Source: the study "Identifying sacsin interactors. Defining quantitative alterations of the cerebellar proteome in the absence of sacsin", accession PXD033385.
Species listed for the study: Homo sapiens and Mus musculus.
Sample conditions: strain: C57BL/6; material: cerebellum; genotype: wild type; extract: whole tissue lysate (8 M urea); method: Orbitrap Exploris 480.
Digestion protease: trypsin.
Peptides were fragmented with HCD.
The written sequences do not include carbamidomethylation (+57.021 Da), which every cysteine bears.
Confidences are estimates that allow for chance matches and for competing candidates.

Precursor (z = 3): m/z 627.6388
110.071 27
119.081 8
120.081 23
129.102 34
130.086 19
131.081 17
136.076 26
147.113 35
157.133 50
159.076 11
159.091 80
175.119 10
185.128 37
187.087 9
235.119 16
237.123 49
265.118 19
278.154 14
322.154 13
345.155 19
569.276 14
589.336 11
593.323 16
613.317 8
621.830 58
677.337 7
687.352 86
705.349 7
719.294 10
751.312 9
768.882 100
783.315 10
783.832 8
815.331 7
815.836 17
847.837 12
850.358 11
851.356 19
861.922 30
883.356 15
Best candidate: SAWYMGPVTRQEAQTR, probability 90%
Modifications: none
Formula: C81H125N25O25S
Theoretical neutral mass: 1879.8999 Da
Share of listed intensity explained: 47%
Bond coverage: 6 of 15
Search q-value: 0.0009
Precursor neutral mass: 1879.895 Da
Order not shown by the fragments: S1-A2, P7-T15
What each peak is: y1 = 175.119, y10^2 = 593.323, y11^2 = 621.830, y12^2 = 687.352, y13^2 = 768.882, y14^2 = 861.922, b2 = 159.076, b3 = 345.155, y11-17^2 = 613.317, a2 = 131.081, imm Y = 136.076, imm W = 159.091